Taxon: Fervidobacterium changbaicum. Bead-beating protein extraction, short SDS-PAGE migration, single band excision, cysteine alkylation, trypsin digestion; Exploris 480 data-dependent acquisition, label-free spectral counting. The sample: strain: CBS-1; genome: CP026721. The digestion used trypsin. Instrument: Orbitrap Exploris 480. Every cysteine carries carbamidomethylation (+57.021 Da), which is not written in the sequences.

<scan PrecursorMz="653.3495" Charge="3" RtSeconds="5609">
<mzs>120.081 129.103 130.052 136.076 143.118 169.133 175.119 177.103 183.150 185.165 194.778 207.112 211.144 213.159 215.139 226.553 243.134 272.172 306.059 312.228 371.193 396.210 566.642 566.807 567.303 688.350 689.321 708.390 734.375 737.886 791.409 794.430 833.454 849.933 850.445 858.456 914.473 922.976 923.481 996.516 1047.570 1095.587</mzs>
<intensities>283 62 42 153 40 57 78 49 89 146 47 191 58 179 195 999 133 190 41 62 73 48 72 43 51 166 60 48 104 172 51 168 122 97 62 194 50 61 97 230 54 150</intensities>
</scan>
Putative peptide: LEQIVNEILDFSREPR (0.99)
Mods: none; Calculated monoisotopic mass: 1957.0269 Da; Precursor error: -0.1 ppm; Protein match: histidine kinase (CBS1_05110, A0ABX5QST4); Measured neutral mass: 1957.027 Da; Order not shown by the fragments: N6-E7, I8-D10, F11-E14
Fragment assignments: y1 (175.119), y2 (272.172), y6 (791.409), y6 2+ (396.210), y9 2+ (566.807), y11 2+ (688.350), y12 2+ (737.886), y13 2+ (794.430), y14 2+ (858.456), y15 2+ (922.976), b2 (243.134), b3 (371.193), y14-NH3 2+ (849.933), y15-NH3 2+ (914.473), a2 (215.139), F immonium (120.081), y15 2+ 13C (923.481)